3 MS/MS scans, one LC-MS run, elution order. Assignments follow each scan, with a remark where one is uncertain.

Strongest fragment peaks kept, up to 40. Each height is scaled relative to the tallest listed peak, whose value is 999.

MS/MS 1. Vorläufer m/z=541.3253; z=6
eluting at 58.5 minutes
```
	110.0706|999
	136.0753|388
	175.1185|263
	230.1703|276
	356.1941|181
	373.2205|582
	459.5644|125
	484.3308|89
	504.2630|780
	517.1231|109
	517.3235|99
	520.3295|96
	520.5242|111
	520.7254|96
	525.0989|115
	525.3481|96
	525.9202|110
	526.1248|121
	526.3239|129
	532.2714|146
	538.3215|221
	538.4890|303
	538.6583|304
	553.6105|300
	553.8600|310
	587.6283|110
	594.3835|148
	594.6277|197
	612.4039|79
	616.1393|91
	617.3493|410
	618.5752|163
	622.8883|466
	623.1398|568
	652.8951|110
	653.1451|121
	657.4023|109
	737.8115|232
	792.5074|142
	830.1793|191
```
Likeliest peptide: [+229.1629]-SK[+229.1629]IK[+229.1629]SFVK[+229.1629]VYNYNHLMPTR picked at isotope +1
P(correct): 90%
Next best: nothing close
Modifications: a TMT 6/10/11-plex tag on the N-terminus, a TMT 6/10/11-plex tag on K2, a TMT 6/10/11-plex tag on K4 and a TMT 6/10/11-plex tag on K8 | Formula: C139[13C]16H249N33[15N]4O35S | Intensity explained: 54%
Peaks accounted for: y(1) at 175.12 | y(3) at 373.22 | y(4) at 504.26 | y(5) at 617.35 | b(11)³⁺ at 737.81 | b(13)³⁺ at 830.18 | y(3)-NH3 at 356.19 | p-NH3⁶⁺ at 538.32 | H immonium at 110.07 | Y immonium at 136.08 | intact tag at 230.17 | p-NH3⁶⁺ 13C at 538.49 | p-NH3⁶⁺ 13C2 at 538.66

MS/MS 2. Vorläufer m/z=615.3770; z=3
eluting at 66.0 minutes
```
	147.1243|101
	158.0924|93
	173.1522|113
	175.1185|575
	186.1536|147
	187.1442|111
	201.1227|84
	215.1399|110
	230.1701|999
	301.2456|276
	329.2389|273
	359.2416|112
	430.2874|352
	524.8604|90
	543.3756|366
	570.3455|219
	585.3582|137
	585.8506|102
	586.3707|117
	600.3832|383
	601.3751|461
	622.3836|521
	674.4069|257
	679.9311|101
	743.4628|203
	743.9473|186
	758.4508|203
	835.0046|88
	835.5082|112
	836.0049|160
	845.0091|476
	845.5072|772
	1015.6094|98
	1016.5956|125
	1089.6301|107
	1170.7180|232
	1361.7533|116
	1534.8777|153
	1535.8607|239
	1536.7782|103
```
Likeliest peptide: [+229.1629]-VTIMPK[+229.1629]DIQ[+0.9840]LAR
P(correct): 95%
Next best: nothing close
Modifications: a TMT 6/10/11-plex tag on the N-terminus, a TMT 6/10/11-plex tag on K6 and deamidation on Q9 | Formula: C77[13C]8H148N18[15N]2O22S | Intensity explained: 58%
Peaks accounted for: y(1) at 175.12 | y(3) at 359.24 | y(5) at 601.38 | y(8) at 1170.72 | y(8)²⁺ at 585.85 | y(11)²⁺ at 758.45 | b(1) at 329.24 | b(2) at 430.29 | b(3) at 543.38 | b(4) at 674.41 | b(7)²⁺ at 622.38 | b(11)²⁺ at 835.51 | y(1)-NH3 at 158.09 | a(1) at 301.25 | int(TI-CO) at 187.14 | int(TI) at 215.14 | int(PK[+229.1629]D) at 570.35 | intact tag at 230.17 | b(11)²⁺ 13C at 836.00

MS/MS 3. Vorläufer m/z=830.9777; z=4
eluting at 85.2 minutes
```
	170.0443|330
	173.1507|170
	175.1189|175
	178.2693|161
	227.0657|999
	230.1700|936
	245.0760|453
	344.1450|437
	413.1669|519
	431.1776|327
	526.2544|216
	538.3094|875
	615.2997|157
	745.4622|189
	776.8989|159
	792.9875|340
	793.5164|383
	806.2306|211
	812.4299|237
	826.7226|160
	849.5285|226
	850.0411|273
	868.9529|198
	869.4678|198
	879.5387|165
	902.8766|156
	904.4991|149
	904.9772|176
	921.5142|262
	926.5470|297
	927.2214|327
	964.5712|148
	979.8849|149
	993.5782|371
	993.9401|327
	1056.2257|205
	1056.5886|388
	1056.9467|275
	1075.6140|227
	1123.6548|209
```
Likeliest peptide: unassigned

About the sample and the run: Species in the dataset: Homo sapiens and Rattus norvegicus. Proteins were subjected to digestion with Arg-C. Instrument: Orbitrap Fusion Lumos, HCD.